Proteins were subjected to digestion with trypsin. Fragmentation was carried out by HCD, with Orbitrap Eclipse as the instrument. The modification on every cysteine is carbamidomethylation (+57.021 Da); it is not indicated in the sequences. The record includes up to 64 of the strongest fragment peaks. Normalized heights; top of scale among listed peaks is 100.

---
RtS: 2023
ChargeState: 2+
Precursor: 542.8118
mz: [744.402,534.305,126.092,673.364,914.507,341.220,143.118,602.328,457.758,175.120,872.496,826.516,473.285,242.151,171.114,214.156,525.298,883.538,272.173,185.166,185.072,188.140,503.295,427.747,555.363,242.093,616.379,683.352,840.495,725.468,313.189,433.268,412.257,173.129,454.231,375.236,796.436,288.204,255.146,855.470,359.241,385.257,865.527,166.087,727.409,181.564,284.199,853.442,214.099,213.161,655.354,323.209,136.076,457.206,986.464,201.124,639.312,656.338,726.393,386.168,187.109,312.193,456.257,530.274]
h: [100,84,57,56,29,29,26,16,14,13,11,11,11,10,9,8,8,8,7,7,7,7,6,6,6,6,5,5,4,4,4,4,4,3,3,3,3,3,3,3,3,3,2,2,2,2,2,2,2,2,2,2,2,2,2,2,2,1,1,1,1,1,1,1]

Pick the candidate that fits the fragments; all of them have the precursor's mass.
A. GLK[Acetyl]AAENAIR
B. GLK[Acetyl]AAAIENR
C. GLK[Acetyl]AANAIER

A fits best.

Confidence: almost certain
Interpreted peaks:
  175.120 y1
  288.204 y2
  359.241 y3
  473.285 y4
  602.328 y5
  673.364 y6
  744.402 y7
  914.507 y8
  457.758 y8++
  171.114 b2
  341.220 b3
  412.257 b4
  242.151 b5++
  456.257 y4-NH3
  655.354 y6-H2O
  656.338 y6-NH3
  726.393 y7-H2O
  323.209 b3-H2O
  143.118 a2
  284.199 LK[Acetyl] internal
  313.189 K[Acetyl]AA internal
  386.168 AAEN internal
  126.092 imm. K(ac)-NH3